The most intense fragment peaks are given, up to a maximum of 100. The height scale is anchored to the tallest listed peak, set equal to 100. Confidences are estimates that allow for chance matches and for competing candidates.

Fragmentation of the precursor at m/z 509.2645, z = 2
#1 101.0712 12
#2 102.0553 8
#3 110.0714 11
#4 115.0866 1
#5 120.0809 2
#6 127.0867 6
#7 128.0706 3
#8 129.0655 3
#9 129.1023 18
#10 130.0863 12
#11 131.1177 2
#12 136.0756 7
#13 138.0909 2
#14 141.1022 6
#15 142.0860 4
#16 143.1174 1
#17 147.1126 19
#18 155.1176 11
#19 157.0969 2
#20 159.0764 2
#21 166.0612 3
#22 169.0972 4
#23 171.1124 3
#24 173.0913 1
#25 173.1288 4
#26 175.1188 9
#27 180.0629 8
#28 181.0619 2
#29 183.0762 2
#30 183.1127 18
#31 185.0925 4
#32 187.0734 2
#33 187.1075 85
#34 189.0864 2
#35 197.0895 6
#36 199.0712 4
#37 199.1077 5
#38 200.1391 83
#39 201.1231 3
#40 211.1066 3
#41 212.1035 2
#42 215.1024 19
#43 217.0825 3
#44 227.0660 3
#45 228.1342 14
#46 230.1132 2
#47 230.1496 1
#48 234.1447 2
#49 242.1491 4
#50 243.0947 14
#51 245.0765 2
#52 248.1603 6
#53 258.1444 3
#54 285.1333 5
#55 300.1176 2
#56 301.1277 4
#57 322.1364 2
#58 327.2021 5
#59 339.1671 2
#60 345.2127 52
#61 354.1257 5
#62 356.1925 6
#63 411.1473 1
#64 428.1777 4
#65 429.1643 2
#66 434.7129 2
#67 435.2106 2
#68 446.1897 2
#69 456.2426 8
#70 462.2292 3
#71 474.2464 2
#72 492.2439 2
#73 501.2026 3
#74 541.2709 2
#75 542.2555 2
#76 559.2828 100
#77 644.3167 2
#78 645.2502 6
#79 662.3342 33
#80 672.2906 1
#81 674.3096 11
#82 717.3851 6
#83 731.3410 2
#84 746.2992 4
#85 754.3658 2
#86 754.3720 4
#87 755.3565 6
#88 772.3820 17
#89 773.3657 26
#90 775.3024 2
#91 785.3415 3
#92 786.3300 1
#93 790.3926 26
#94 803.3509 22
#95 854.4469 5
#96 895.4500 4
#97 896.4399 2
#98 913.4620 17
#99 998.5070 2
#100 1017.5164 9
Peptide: NLQTSEPTK
Est. probability: 0.99
Elemental formula: C42H72N12O17
Theoretical neutral mass: 1016.5138 Da
Mass error: +0.6 ppm
Matched intensity: 41%
Cleavages seen: 5 of 8
Neutral mass: 1016.514 Da
Order not shown by the fragments: N1-L2, T4-E6
What each peak is:
m/z 200.1391: a2+
m/z 345.2127: y3+
m/z 662.3342: y6+
m/z 790.3926: y7+
m/z 773.3657: y7-NH3+
m/z 147.1126: y1+
m/z 129.1023: y1-H2O+
m/z 772.3820: y7-H2O+
m/z 228.1342: b2+
m/z 101.0712: immonium Q
m/z 130.0863: y1-NH3+
m/z 1017.5164: prec+
m/z 456.2426: y4-H2O+
m/z 102.0553: immonium E
m/z 356.1925: b3+
m/z 248.1603: y2+
m/z 327.2021: y3-H2O+
m/z 211.1066: b2-NH3+
m/z 339.1671: b3-NH3+
m/z 446.1897: internal QTSE
m/z 230.1496: y2-H2O+

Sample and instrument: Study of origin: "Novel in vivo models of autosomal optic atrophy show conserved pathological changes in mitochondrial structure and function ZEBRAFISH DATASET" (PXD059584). The sample was taken from Danio rerio. 25 larval heads lysed in LYSE buffer with beads and sonication; iST kit (PreOmics) digestion; C18 nano-LC (Ultimate 3000 RSLCnano) on Q Exactive, HCD; MaxQuant label-free quantification. Protease used: trypsin. Note that the instrument was Q Exactive. The software merged each recognised isotope cluster into one peak at charge 1.